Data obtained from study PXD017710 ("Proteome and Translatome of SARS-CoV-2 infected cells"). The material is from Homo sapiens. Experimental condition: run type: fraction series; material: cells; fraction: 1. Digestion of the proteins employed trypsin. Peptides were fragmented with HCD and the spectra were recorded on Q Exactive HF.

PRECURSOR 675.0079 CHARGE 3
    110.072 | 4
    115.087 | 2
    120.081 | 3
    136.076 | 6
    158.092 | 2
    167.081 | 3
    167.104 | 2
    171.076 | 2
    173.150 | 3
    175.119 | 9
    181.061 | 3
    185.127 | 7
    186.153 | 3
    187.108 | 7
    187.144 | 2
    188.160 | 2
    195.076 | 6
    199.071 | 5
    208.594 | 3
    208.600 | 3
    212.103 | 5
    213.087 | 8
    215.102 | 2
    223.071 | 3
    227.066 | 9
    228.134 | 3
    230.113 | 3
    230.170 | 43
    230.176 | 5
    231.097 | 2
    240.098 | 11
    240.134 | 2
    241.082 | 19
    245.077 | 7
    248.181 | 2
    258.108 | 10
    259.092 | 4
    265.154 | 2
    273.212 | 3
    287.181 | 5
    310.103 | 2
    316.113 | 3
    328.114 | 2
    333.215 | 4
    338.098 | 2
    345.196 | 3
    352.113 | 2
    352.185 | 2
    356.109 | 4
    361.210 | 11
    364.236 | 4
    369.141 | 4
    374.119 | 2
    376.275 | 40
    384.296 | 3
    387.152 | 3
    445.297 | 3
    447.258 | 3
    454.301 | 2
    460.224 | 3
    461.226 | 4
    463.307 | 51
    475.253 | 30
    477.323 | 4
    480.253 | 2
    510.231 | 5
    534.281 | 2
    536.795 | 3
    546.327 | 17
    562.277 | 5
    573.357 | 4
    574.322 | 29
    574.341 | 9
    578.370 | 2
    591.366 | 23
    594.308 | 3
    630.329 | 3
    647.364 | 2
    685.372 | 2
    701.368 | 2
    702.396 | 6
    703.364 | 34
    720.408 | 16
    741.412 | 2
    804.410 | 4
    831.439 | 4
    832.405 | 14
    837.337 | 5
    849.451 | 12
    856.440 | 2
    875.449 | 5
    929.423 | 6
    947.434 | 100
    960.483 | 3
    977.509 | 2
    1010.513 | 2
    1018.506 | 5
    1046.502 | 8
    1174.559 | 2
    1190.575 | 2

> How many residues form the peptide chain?
Residues: 13.

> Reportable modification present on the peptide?
Affirmative: a TMT 6/10/11-plex tag on the N-terminus and a TMT 6/10/11-plex tag on K13.

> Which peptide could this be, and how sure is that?
(tmt)-MNVEEDVQEEQSK(tmt) - confident, 99%

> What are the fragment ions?
- 187.108: int DV-CO
- 215.102: int DV
- 227.066: int ED-H2O
- 228.134: int VQ
- 230.113: int QE-CO
- 230.170: cleaved tag
- 231.097: int EE-CO
- 240.098: int QE-H2O
- 241.082: int EE-H2O
- 245.077: int ED
- 258.108: int QE
- 259.092: int EE
- 287.181: y3-H2O++
- 333.215: a1+
- 356.109: int EED-H2O
- 361.210: b1+
- 369.141: int QEE-H2O
- 374.119: int EED
- 376.275: y1+
- 387.152: int QEE
- 445.297: y2-H2O+
- 447.258: a2+
- 463.307: y2+
- 475.253: b2+
- 480.253: y6-H2O++
- 546.327: a3+
- 573.357: y3-H2O+
- 574.322: b3+
- 574.341: y3-NH3+
- 591.366: y3+
- 702.396: y4-H2O+
- 703.364: b4+
- 720.408: y4+
- 804.410: a5+
- 831.439: y5-H2O+
- 832.405: b5+
- 849.451: y5+
- 929.423: b6-H2O+
- 947.434: b6+
- 960.483: y6-NH3+
- 977.509: y6+
- 1018.506: a7+
- 1046.502: b7+
- 1174.559: b8+

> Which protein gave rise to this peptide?
Nucleolar protein 14 (NOP14, P78316), residues 338 to 350.

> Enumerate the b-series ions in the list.
b1, b2, b3, b4, b5, b6, b7 and b8.

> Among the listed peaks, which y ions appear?
y1, y2, y3, y4, y5 and y6.